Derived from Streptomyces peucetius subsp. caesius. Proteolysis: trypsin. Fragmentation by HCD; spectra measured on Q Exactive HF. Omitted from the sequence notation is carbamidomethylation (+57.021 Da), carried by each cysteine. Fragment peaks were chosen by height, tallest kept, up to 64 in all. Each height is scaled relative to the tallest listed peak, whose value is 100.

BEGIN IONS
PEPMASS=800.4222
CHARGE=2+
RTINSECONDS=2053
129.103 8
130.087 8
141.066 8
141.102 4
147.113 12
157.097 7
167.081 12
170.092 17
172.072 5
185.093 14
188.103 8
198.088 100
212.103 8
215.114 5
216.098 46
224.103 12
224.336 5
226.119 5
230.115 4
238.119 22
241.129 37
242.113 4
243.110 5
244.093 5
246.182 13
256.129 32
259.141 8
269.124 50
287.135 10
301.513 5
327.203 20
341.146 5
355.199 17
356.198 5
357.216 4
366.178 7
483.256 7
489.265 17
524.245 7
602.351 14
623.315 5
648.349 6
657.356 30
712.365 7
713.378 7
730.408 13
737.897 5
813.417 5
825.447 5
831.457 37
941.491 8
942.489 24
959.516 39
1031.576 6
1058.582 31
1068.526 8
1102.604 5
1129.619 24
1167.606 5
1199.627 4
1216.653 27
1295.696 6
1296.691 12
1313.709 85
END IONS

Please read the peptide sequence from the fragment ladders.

Precursor m/z 800.4222 at 2+ works out to 1598.830 Da neutral mass.

Here is the y series, read from the C-terminus and starting from water plus a proton (19.018):
y1 147.113: +128.095 = K
y2 246.182: +99.069 = V
y4 489.265: +243.083 = a gap that fits D + Q, or E + N, or G + W (order open)
y5 602.351: +113.086 = L/I
y6 730.408: +128.057 = Q
y7 831.457: +101.049 = T
y8 959.516: +128.059 = Q
y9 1058.582: +99.066 = V
y10 1129.619: +71.037 = A
y11 1216.653: +87.034 = S
y12 1313.709: +97.056 = P
Remainder from the last y ion to MH+: 286.13 = an unassigned stretch

b ions read from the N-terminal end; the starting point is a proton (1.007):
b? 216.098: +215.091 = a gap that fits N + T, or Q + S (order open)
b? 287.135: +71.037 = A

Sequence with mass gaps: <gap 215.091>APSAVQTQL<gap 243.083>VK. L stands for leucine or isoleucine, which have the same mass.

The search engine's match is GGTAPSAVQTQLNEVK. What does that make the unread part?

GGT weighs 215.091, for the gap of 215.091.
NE weighs 243.086, for the gap of 243.083.
Peptide mass: 1598.826 Da (calculated).

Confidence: 99%
Fragment ions: 198.088 -> b3-H2O, 1313.709 -> y12, 269.124 -> b4-H2O, 216.098 -> b3, 959.516 -> y8, 831.457 -> y7, 256.129 -> int APS, 1058.582 -> y9, 657.356 -> y12 2+, 1216.653 -> y11, 1129.619 -> y10, 942.489 -> y8-NH3, 238.119 -> int APS-H2O, 489.265 -> y4, 355.199 -> int PSAV, 185.093 -> int PS, 602.351 -> y5, 730.408 -> y6, 246.182 -> y2, 1296.691 -> y12-NH3, 147.113 -> y1, 167.081 -> int PS-H2O, 287.135 -> b4, 129.103 -> y1-H2O, 259.141 -> a4, 212.103 -> int QT-H2O, 130.087 -> y1-NH3, 188.103 -> a3, 483.256 -> int PSAVQ, 157.097 -> int PS-CO, 713.378 -> y6-NH3, 524.245 -> b7-H2O, 366.178 -> b5-H2O, 1295.696 -> y12-H2O, 648.349 -> y12-H2O 2+, 623.315 -> b8-H2O, 244.093 -> int NE, 357.216 -> y3-H2O, 230.115 -> int QT, 1199.627 -> y11-NH3